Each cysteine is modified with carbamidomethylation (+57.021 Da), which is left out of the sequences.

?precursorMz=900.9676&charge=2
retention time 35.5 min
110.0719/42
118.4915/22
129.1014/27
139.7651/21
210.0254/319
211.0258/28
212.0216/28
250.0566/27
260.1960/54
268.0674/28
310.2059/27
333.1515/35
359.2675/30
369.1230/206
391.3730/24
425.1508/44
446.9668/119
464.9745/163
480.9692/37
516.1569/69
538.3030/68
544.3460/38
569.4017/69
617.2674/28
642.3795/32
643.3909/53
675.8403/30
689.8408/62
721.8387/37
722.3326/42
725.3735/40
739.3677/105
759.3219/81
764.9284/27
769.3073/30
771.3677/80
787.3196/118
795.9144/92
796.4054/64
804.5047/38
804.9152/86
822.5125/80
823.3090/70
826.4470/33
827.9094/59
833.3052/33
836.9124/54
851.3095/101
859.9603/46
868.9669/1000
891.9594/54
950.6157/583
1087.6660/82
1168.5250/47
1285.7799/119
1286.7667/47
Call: [-17.0265]-QPCM[+15.9949]PTHPQRPLVLK (99%)
Error: +1.8 ppm; Matched intensity: 58%; Cleavages seen: 8 of 14; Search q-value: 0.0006
Peak annotations: 110.07 (imm(H)); 129.10 (y1-H2O+); 260.20 (y2+); 359.27 (y3+); 369.12 (b3+); 516.16 (b4+); 544.35 (y9++); 569.40 (y5+); 643.39 (y11++); 721.84 (b12++); 771.37 (b13++); 787.32 (b7-CH4SO+); 827.91 (b14++); 833.31 (b7-H2O+); 851.31 (b7+); 868.97 (precursor-CH4SO++); 891.96 (precursor-H2O++); 950.62 (y8+); 1087.67 (y9+); 1168.53 (b10-CH4SO+); 1285.78 (y11+)

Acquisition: Proteins were subjected to digestion with trypsin. Spectra from Q Exactive, fragmentation method HCD.